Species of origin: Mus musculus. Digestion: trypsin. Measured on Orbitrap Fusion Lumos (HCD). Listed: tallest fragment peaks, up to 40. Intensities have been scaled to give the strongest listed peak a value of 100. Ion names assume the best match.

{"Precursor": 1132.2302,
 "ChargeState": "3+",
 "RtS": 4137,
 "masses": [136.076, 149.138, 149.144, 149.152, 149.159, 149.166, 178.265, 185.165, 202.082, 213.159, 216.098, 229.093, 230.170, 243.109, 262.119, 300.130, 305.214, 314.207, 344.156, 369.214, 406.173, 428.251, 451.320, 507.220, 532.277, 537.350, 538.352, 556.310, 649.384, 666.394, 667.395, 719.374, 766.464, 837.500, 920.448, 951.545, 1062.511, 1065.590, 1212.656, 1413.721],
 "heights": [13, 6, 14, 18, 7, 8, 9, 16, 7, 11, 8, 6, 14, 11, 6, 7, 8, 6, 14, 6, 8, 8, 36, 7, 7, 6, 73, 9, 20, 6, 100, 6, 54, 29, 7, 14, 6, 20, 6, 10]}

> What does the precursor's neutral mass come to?
3393.669 Da, where the mass equals 3 times (m/z − 1.00728).

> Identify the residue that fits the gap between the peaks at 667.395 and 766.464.
It works out to 99.069, which fits valine (V) (residue mass 99.068).

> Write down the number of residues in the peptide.
The peptide is 28 residues long.

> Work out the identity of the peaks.
* 451.320 = y1
* 538.352 = y2
* 667.395 = y3
* 766.464 = y4
* 837.500 = y5
* 951.545 = y6
* 1065.590 = y7
* 1212.656 = y8
* 1413.721 = y10
* 213.159 = b2
* 314.207 = b3
* 428.251 = b4
* 556.310 = b5
* 719.374 = b6
* 920.448 = b8
* 649.384 = y3-H2O
* 185.165 = a2
* 202.082 = NS internal
* 216.098 = TN internal
* 229.093 = NN internal
* 243.109 = NQ internal
* 262.119 = NF internal
* 300.130 = NNA internal
* 344.156 = TNQ internal
* 369.214 = PTGL internal
* 406.173 = NQY internal
* 507.220 = TNQY internal
* 532.277 = PTGLY internal
* 136.076 = immonium Y
* 305.214 = whole tag

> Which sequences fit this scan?
VITNQYNSPTGLYSSENISNFNNAVESK(tmtpro) (prob. 99%)

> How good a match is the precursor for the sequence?
Compared with the calculated m/z (1132.2289), the error amounts to +1.1 ppm.

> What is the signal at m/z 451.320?
You are looking at y1 at m/z 451.320, which corresponds to the last residue (K), charge 1+.

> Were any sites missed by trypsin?
There are none.